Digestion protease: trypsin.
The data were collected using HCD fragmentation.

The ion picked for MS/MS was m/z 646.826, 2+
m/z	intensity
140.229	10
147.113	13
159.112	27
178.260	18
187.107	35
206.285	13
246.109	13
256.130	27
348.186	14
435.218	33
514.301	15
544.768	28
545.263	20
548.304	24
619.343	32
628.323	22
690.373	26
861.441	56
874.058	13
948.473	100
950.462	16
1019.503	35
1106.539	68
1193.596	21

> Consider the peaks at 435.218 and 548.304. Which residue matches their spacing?
Peak-to-peak difference 113.086; matches leucine or isoleucine (L/I), residue mass 113.084.

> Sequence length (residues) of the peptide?
The peptide has 14 residues.

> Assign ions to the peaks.
147.113 y1 +K | 348.186 y3 +SN | 435.218 y4 +S | 548.304 y5 +L | 619.343 y6 +A | 690.373 y7 +A | 861.441 y9 +GN | 948.473 y10 +S | 1019.503 y11 +A | 1106.539 y12 +S | 187.107 b2 +VS | 544.768 y12-H2O 2+ | 545.263 y12-NH3 2+ | 256.130 b3-H2O | 159.112 a2 | 246.109 internal SSA

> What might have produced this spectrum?
VSSASGNAALSSNK - 0.99

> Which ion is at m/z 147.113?
Peak at m/z 147.113, assigned y1: the last residue (K), charge 1+.

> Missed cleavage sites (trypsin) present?
No missed sites.

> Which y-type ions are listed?
y1, y3, y4, y5, y6, y7, y9, y10, y11 and y12.

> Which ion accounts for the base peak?
Identity of m/z 948.473: y10 - the last 10 residues (SGNAALSSNK), charge 1+.